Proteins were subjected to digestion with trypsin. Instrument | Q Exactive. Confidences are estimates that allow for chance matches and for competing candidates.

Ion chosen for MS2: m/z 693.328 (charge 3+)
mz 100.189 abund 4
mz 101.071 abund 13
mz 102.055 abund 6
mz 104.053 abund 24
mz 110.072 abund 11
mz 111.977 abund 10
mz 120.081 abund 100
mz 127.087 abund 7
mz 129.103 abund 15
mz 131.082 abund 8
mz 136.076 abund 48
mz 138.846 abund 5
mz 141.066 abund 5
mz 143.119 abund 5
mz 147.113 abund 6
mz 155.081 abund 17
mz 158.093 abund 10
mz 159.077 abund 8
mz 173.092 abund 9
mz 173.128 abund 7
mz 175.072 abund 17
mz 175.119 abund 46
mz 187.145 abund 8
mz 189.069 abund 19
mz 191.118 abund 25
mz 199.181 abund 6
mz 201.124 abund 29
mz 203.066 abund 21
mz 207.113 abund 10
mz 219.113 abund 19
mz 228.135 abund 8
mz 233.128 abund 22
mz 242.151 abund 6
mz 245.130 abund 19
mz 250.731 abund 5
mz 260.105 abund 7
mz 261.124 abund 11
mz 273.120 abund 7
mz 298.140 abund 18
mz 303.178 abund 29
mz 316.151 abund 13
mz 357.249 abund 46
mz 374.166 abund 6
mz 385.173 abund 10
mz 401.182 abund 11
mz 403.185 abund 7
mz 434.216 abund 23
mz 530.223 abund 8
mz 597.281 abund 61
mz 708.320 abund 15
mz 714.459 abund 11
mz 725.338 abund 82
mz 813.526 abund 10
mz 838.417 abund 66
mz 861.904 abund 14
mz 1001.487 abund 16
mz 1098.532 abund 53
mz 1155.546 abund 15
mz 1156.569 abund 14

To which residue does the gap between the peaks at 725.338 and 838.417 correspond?
gap=113.079; residue=leucine or isoleucine (L/I); residue mass=113.084

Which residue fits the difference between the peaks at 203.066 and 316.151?
The residue matching the gap of 113.085 is leucine or isoleucine (L/I), residue mass 113.084.

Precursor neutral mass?
2076.962 Da, obtained as 3 × (m/z − 1.00728).

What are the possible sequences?
DSLSFTGNTGPYLQYMGAR - 99%

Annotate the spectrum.
* 175.12 = y1 +R
* 303.18 = y3 +GA
* 434.22 = y4 +M
* 597.28 = y5 +Y
* 725.34 = y6 +Q
* 838.42 = y7 +L
* 1001.49 = y8 +Y
* 1098.53 = y9 +P
* 1155.55 = y10 +G
* 203.07 = b2 +DS
* 316.15 = b3 +L
* 403.19 = b4 +S
* 708.32 = b7 +FTG
* 158.09 = y1-NH3
* 298.14 = b3-H2O
* 385.17 = b4-H2O
* 175.07 = a2
* 127.09 = internal GP-CO
* 131.08 = internal TG-CO
* 141.07 = internal TG-H2O
* 155.08 = internal GP
* 159.08 = internal TG
* 173.13 = internal SL-CO
* 189.07 = internal MG
* 201.12 = internal SL
* 233.13 = internal PY-CO
* 242.15 = internal LQ
* 260.11 = internal MGA
* 261.12 = internal PY
* 273.12 = internal TGN
* 374.17 = internal TGNT
* 101.07 = imm. Q
* 104.05 = imm. M
* 120.08 = imm. F
* 136.08 = imm. Y

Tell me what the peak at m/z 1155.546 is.
m/z 1155.546 is assigned as y10, that is, the last 10 residues (GPYLQYMGAR), charge 1+.

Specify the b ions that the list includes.
b2, b3, b4 and b7.

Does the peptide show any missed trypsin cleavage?
No site was missed.

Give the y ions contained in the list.
y1, y3, y4, y5, y6, y7, y8, y9 and y10.